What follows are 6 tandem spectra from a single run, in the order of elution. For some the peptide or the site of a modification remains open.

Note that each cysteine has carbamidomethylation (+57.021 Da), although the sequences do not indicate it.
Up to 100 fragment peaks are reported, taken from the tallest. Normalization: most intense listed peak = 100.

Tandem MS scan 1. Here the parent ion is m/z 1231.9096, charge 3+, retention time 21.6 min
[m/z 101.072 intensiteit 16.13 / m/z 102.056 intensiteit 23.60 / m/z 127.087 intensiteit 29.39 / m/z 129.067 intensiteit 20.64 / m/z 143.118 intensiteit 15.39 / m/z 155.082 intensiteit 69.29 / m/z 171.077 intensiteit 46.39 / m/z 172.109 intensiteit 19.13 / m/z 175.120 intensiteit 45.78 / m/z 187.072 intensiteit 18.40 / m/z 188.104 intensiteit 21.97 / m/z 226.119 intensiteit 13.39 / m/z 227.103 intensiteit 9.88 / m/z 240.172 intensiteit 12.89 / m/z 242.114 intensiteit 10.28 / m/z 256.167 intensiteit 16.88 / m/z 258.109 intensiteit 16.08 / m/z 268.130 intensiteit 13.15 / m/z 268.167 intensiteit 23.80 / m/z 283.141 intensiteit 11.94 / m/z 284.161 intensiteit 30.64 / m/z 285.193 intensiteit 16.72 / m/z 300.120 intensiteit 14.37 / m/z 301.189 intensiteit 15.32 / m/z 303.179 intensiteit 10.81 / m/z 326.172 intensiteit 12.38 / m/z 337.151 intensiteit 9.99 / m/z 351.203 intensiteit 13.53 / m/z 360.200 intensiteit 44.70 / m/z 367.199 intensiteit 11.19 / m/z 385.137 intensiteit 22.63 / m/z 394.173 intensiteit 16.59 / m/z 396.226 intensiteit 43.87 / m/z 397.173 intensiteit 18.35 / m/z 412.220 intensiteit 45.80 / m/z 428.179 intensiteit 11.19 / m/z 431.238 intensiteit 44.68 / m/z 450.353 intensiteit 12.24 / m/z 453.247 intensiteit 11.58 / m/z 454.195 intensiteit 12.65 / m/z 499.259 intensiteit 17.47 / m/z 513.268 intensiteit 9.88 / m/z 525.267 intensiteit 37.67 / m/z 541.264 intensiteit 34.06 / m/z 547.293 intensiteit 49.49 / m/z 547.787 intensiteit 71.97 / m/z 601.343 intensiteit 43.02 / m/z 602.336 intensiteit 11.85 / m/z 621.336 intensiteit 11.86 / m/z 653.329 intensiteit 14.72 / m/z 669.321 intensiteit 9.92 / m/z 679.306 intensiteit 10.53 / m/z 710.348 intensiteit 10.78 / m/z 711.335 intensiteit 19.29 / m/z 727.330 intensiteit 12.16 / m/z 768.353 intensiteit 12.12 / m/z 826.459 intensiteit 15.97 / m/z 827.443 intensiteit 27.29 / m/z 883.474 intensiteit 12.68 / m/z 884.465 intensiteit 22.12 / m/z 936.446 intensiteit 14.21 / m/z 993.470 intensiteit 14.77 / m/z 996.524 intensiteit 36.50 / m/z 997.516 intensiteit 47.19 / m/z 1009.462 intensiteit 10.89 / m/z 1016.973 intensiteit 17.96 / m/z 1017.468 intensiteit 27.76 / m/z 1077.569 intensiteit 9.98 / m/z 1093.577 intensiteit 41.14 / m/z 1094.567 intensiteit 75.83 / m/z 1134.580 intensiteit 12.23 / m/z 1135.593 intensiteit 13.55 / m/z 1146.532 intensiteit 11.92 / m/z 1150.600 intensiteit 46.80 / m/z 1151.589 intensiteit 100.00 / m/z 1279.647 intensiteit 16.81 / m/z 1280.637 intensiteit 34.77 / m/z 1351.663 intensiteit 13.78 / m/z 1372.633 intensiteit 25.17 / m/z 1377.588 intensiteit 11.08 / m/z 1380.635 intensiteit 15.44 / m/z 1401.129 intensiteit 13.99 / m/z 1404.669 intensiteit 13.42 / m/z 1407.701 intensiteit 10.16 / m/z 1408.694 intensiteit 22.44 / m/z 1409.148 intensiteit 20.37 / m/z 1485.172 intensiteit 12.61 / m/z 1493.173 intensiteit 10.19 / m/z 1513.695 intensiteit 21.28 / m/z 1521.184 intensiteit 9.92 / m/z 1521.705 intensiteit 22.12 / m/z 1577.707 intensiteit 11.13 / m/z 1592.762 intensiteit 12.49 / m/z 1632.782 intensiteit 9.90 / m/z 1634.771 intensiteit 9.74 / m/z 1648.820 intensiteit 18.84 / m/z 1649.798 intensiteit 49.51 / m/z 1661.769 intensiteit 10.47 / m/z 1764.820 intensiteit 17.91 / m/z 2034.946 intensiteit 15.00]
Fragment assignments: 175.120 is y1, 303.179 is y2, 360.200 is y3, 431.238 is y4, 601.343 is y6, 826.459 is y8, 883.474 is y9, 996.524 is y10, 1093.577 is y11, 547.293 is y11++, 1150.600 is y12, 1279.647 is y13, 1407.701 is y15, 1648.820 is y18, 1016.973 is y22++, 129.067 is b2, 258.109 is b3, 525.267 is b6, 653.329 is b7, 710.348 is b8, 1661.769 is b18, 337.151 is b4-H2O, 394.173 is b5-H2O, 101.072 is a2, 226.119 is GPA internal, 242.114 is AGP(ox) internal, 268.130 is GPP(ox) internal, 268.167 is PGL internal, 283.141 is QGP internal, 300.120 is P(ox)GE internal, 385.137 is PGDD internal, 396.226 is PGLQ internal, 397.173 is EGPP(ox) internal, 412.220 is KGEP internal, 453.247 is PGLQG internal, 541.264 is P(ox)P(ox)GEK internal, 102.056 is immonium E, 1017.468 is y22++ isotope
Likeliest peptide: AGEPGLQGPAGP(ox)P(ox)GEKGEPGDDGPSGAEGPP(ox)GPQGLAGQR (confidence 15%); or AGEPGLQGP(ox)AGPP(ox)GEKGEPGDDGPSGAEGPP(ox)GPQGLAGQR (confidence 15%)

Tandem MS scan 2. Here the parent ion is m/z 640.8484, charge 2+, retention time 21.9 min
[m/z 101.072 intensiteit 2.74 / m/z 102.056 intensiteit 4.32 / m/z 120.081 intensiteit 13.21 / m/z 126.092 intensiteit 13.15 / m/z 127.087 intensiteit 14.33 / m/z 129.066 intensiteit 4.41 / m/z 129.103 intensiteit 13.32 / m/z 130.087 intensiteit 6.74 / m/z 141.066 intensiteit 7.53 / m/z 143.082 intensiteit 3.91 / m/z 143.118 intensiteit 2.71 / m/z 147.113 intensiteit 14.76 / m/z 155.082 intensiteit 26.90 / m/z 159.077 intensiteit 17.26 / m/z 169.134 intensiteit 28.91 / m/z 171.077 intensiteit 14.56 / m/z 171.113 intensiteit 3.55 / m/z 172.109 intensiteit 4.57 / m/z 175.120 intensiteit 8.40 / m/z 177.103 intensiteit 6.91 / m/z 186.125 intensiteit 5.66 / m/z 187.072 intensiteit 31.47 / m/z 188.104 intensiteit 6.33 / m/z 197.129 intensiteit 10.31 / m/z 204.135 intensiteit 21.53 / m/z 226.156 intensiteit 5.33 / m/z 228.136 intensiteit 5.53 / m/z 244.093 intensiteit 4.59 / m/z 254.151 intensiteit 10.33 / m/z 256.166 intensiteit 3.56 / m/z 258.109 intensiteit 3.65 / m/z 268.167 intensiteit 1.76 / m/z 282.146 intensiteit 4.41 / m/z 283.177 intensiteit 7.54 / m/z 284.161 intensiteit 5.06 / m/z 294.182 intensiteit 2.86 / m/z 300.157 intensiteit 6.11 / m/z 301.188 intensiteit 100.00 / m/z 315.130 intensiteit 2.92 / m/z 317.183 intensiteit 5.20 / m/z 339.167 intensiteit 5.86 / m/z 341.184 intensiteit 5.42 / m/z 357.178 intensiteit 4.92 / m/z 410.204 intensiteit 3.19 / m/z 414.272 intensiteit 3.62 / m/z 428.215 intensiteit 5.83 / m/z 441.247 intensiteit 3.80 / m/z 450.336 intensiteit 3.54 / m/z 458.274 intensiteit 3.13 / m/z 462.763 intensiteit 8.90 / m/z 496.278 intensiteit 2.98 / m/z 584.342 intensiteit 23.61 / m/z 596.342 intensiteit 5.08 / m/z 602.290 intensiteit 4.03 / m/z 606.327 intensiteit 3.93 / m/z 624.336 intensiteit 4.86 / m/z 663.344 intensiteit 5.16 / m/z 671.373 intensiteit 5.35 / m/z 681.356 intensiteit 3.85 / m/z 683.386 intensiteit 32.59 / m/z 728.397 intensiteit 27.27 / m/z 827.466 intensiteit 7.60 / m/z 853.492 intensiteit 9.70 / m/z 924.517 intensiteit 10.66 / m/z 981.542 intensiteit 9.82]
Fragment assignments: 147.113 is y1, 204.135 is y2, 301.188 is y3, 414.272 is y4, 584.342 is y6, 671.373 is y7, 728.397 is y8, 827.466 is y9, 924.517 is y10, 462.763 is y10++, 981.542 is y11, 187.072 is b2, 300.157 is b3, 357.178 is b4, 129.103 is y1-H2O, 130.087 is y1-NH3, 186.125 is y2-H2O, 283.177 is y3-H2O, 284.161 is y3-NH3, 282.146 is b3-H2O, 339.167 is b4-H2O, 159.077 is a2, 127.087 is GP-CO internal, 143.082 is P(ox)G-CO internal, 143.118 is LG-CO internal, 155.082 is GP internal, 169.134 is PV-CO internal, 171.077 is P(ox)G internal, 171.113 is LG internal, 197.129 is PV internal, 254.151 is GPV internal, 258.109 is GSP(ox) internal, 268.167 is LGP internal, 315.130 is GSP(ox)G internal, 341.184 is PVGS internal, 102.056 is immonium E
Likeliest peptide: GELGPVGSP(ox)GLPGK (confidence 75%)

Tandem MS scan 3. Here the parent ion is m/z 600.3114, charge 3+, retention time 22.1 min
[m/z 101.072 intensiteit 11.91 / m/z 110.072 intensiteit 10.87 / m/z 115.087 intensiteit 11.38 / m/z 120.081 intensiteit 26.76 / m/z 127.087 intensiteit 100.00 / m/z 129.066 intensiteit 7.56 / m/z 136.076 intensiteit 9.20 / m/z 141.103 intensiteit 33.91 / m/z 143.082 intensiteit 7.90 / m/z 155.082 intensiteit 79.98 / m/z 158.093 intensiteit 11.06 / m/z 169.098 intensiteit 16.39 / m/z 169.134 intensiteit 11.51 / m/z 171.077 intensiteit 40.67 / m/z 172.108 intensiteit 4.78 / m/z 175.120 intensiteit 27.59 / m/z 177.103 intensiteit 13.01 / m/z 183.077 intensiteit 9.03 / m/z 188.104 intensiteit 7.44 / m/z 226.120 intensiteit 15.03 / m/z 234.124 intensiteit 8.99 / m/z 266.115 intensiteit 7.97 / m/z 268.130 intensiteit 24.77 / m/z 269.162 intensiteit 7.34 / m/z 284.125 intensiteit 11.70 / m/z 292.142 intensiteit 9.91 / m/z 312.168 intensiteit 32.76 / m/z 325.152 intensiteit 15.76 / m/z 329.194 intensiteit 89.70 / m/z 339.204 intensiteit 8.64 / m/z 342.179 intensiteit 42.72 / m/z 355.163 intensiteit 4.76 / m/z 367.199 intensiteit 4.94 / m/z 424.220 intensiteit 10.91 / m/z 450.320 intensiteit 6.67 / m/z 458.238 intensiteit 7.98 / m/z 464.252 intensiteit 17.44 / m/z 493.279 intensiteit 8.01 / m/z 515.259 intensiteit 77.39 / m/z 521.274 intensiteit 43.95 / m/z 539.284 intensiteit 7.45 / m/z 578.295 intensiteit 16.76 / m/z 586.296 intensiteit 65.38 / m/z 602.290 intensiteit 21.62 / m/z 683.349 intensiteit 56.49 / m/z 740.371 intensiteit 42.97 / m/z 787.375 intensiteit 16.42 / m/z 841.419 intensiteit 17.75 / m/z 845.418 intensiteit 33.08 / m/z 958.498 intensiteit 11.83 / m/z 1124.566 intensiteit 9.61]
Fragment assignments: 175.120 is y1, 329.194 is y3, 458.238 is y4, 515.259 is y5, 586.296 is y6, 683.349 is y7, 342.179 is y7++, 740.371 is y8, 841.419 is y9, 1124.566 is y12, 155.082 is b2, 268.130 is b3, 325.152 is b4, 521.274 is b6, 578.295 is b7, 845.418 is b10, 958.498 is b11, 158.093 is y1-NH3, 312.168 is y3-NH3, 127.087 is a2, 493.279 is a6, 101.072 is AG-CO internal, 129.066 is AG internal, 141.103 is PA-CO internal, 143.082 is P(ox)G-CO internal, 169.098 is PA internal, 171.077 is P(ox)G internal, 226.120 is GPA internal, 266.115 is GEP-H2O internal, 284.125 is GEP internal, 355.163 is PAGE internal, 367.199 is P(ox)GPV internal, 424.220 is P(ox)GPVG internal, 464.252 is PP(ox)GPV internal, 539.284 is PP(ox)GLTG internal
Likeliest peptide: GPP(ox)GPVGPP(ox)GLTGPAGEPGR (confidence 65%)

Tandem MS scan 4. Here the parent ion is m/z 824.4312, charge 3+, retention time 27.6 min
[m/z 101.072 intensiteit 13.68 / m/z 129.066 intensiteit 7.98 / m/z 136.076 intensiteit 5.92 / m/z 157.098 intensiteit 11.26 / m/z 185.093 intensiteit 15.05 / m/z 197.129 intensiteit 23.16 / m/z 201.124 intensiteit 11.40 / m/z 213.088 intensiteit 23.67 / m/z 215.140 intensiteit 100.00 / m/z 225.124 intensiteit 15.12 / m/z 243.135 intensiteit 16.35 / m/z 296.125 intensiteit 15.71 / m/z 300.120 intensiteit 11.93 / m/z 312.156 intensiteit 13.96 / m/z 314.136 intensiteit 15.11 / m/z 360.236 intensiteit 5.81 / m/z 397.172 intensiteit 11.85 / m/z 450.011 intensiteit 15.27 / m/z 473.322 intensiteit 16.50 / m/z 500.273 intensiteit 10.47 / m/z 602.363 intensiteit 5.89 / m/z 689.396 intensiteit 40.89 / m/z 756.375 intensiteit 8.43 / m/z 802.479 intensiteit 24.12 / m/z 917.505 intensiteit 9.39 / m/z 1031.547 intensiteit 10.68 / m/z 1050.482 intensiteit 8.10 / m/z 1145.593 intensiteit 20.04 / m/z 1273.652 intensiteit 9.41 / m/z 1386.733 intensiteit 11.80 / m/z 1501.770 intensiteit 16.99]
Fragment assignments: no assignments
Likeliest peptide: no confident match

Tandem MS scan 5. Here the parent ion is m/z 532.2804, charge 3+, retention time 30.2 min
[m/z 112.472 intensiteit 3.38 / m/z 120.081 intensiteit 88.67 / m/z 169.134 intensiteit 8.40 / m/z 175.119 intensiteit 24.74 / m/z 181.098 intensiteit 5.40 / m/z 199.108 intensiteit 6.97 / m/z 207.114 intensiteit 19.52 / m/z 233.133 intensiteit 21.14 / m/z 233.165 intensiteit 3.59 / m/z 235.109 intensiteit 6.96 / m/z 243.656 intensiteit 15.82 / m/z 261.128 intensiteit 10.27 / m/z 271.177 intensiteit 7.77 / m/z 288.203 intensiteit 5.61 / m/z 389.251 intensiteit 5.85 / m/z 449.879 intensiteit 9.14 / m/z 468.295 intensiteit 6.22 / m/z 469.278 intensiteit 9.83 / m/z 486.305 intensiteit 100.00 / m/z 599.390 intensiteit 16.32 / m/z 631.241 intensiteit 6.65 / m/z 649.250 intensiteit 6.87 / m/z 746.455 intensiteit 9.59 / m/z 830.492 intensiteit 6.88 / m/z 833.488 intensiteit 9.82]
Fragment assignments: 175.119 is y1, 288.203 is y2, 389.251 is y3, 486.305 is y4, 243.656 is y4++, 599.390 is y5, 746.455 is y6, 833.488 is y7, 261.128 is b2, 649.250 is b6, 271.177 is y2-NH3, 468.295 is y4-H2O, 469.278 is y4-NH3, 631.241 is b6-H2O, 233.133 is a2, 181.098 is PT-H2O internal, 199.108 is PT internal, 207.114 is SF-CO internal, 235.109 is SF internal, 120.081 is immonium F
Likeliest peptide: M(ox)IEN(deam)GSLSFLPTLR (confidence 90%)
Bonds covered: 9 of 13
Protein: Biglycan (BGN, P21810)

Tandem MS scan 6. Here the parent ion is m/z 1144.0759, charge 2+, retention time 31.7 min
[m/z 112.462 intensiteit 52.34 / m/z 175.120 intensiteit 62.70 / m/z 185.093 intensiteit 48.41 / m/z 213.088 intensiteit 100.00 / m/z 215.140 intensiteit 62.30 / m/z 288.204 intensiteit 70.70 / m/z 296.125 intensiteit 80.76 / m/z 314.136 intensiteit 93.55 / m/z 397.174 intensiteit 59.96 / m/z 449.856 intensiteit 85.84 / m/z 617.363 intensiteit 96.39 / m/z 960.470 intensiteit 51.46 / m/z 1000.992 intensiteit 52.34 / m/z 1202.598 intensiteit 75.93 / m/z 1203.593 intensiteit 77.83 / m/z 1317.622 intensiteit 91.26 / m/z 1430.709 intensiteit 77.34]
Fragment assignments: 175.120 is y1, 288.204 is y2, 617.363 is y5, 960.470 is y8, 1202.598 is y10, 1317.622 is y11, 1430.709 is y12, 215.140 is a2, 185.093 is SP internal, 213.088 is PD internal, 296.125 is PDT-H2O internal, 314.136 is PDT internal, 1203.593 is y10 isotope
Likeliest peptide: EISPDTTLLDLQ(deam)NNDISELR (confidence 85%)
Bonds covered: 7 of 19
Protein: Biglycan (BGN, P21810)

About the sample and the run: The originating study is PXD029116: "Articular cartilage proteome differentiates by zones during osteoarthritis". This sample is of Homo sapiens origin. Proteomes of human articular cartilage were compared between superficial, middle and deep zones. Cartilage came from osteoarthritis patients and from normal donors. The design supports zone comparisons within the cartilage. Experimental condition: material: articular cartilage; extract: deep zone. Proteolysis: trypsin. Instrument | Q Exactive.